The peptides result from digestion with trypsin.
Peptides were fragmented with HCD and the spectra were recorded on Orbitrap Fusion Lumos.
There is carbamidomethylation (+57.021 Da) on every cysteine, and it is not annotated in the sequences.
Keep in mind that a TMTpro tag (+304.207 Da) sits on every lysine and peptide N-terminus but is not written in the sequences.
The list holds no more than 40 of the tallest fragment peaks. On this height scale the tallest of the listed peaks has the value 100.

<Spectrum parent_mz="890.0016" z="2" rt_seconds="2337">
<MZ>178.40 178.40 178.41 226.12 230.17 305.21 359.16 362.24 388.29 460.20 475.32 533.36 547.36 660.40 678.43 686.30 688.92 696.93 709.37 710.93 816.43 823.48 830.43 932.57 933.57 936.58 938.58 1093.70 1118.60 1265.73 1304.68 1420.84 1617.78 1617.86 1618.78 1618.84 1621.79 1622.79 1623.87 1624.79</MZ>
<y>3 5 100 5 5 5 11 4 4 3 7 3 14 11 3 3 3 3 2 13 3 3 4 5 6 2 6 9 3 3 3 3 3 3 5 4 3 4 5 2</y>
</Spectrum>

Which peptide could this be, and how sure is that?
GIWKPETPQD
Conf.: 99%
Alternative assignments: none

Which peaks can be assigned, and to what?
710.93 (b7 2+); 359.16 (y3); 660.40 (b6 2+); 1093.70 (b4); 475.32 (b2); 305.21 (tag ion); 362.24 (b1); 686.30 (y6); 1420.84 (b7); 1118.60 (y7); 1304.68 (y8); 460.20 (y4); 823.48 (b9 2+)

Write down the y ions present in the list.
y3, y4, y6, y7 and y8.

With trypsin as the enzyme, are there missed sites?
Missed sites: 0.

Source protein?
WASH complex subunit 2A (WASHC2A, Q641Q2), residues 929 to 938 (other genes whose proteins hold it: 1).